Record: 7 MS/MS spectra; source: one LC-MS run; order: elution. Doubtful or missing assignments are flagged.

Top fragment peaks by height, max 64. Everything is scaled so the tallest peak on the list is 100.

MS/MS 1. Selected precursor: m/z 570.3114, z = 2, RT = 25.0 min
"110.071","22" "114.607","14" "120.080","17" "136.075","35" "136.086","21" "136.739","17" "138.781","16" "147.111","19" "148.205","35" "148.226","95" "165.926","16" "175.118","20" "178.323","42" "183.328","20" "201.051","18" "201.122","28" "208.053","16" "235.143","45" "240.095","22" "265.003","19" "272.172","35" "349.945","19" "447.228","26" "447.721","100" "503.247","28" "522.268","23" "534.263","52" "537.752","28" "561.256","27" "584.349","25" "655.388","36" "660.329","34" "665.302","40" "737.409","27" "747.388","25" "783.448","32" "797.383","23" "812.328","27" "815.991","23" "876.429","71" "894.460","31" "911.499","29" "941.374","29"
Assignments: -
Suggested sequence: not identified

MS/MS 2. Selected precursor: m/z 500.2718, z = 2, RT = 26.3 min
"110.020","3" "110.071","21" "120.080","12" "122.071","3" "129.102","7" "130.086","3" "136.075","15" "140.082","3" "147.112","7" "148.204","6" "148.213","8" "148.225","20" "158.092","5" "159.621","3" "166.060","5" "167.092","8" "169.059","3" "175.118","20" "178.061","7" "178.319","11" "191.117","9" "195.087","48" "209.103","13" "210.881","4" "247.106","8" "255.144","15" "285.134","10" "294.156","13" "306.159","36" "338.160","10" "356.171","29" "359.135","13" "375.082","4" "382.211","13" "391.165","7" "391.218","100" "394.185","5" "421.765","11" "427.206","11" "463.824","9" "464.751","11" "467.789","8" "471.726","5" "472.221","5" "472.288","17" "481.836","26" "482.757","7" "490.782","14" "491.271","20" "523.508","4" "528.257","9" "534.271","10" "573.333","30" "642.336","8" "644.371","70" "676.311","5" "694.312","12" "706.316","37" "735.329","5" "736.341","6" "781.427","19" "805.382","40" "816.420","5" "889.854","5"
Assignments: 175.118 = y1 +R | 472.288 = y4 +PIS | 573.333 = y5 +T | 644.371 = y6 +A | 781.427 = y7 +H | 391.218 = y7^2 | 464.751 = y8^2 +F | 356.171 = b3 +AFH | 427.206 = b4 +A | 528.257 = b5 +T | 158.092 = y1-17 | 382.211 = y7-18^2 | 338.160 = b3-18 | 191.117 = a2 | 491.271 = p-18^2 | 209.103 = int HA | 285.134 = int FH | 110.071 = imm H | 120.080 = imm F
Suggested sequence: AFHATPISR
How sure: very likely, 95%
Matched intensity: 47%
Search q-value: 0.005
Taxon: Rhodotorula toruloides
Residues whose order the peaks leave open: P6-S8

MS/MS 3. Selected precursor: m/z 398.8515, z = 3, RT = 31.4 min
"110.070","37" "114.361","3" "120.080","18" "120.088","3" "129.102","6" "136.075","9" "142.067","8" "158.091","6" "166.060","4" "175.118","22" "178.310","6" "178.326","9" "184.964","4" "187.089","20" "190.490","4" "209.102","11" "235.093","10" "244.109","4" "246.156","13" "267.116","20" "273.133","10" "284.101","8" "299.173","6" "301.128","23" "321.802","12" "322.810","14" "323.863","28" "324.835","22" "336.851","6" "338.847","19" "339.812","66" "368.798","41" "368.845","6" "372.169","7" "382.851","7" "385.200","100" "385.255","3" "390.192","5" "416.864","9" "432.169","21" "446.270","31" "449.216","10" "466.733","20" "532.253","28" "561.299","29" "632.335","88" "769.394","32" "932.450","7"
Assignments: 175.118 = y1 +R | 246.156 = y2 +A | 446.270 = y4 +SL | 561.299 = y5 +D | 632.335 = y6 +A | 769.394 = y7 +H | 385.200 = y7^2 | 932.450 = y8 +Y | 466.733 = y8^2 | 532.253 = y9^2 +M | 158.091 = y1-17 | 235.093 = a2 | 209.102 = int HA | 273.133 = int YH-28 | 301.128 = int YH | 372.169 = int YHA | 432.169 = int MYH | 110.070 = imm H | 136.075 = imm Y
Suggested sequence: MMYHADSLAR
How sure: near certain, 99%
Matched intensity: 57%
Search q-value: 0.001
Taxon: Rhodotorula toruloides
Residues whose order the peaks leave open: S7-L8

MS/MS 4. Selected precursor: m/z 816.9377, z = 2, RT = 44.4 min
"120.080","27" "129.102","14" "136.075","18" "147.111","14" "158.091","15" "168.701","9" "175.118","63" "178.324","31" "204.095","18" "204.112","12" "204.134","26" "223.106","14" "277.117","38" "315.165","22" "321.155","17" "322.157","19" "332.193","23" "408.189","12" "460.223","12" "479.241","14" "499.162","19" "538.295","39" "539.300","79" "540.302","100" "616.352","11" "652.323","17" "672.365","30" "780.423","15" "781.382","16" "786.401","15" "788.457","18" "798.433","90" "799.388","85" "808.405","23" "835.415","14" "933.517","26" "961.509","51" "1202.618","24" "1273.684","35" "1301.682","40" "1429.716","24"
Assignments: 147.111 = y1 +K | 204.134 = y2 +G | 332.193 = y3 +Q | 672.365 = y7 | 835.415 = y8 +Y | 798.433 = b7 | 961.509 = b8 +Y | 1202.618 = b11 +PSG | 1301.682 = b12 +V | 1429.716 = b13 +Q | 129.102 = y1-18 | 315.165 = y3-17 | 539.300 = b5-18 | 780.423 = b7-18 | 933.517 = a8 | 1273.684 = a12 | 136.075 = imm Y
Suggested sequence: RGTLEIQYPSGVQGK
How sure: very likely, 90%
Matched intensity: 46%
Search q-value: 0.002
Residues whose order the peaks leave open: R1-Q7, P9-G11

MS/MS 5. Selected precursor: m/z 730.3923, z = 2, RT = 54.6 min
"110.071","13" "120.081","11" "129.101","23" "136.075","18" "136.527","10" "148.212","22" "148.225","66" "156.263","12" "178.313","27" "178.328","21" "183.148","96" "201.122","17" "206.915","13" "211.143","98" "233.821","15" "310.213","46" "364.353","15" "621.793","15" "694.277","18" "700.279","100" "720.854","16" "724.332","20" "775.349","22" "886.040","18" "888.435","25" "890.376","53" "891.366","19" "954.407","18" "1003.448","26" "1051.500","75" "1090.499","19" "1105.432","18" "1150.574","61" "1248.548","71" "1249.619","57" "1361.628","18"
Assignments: -
Suggested sequence: no confident match

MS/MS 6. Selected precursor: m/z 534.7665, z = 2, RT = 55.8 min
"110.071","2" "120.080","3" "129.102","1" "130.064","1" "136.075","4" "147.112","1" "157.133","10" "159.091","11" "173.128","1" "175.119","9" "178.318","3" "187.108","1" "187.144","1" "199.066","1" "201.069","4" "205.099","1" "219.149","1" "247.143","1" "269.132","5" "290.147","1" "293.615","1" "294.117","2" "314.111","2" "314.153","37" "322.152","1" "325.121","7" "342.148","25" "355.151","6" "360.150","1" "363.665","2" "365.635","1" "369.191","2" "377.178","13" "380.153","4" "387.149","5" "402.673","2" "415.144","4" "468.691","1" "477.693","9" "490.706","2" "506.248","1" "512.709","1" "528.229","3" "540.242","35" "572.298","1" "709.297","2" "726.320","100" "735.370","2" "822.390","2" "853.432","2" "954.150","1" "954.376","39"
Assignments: -
Suggested sequence: no confident match

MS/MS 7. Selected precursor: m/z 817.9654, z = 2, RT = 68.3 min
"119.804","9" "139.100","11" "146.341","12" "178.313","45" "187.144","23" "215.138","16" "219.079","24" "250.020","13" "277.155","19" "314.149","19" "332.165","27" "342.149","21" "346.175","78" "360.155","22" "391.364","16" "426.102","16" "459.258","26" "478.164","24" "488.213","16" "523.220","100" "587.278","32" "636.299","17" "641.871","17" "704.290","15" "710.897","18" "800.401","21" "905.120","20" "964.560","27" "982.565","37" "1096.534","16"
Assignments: -
Suggested sequence: no peptide assigned

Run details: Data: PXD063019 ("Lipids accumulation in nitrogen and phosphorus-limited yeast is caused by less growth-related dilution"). The study covers Yarrowia lipolytica and Rhodotorula toruloides. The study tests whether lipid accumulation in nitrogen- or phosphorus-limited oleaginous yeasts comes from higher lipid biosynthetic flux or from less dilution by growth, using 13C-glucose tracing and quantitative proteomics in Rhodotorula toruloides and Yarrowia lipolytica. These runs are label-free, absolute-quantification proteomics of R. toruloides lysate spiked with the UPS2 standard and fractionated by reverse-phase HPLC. Sample details: strain: IFO0880; material: cells; method: label-free data-dependent acquisition, Orbitrap Fusion Lumos. Digested with trypsin. Fragmentation method: HCD.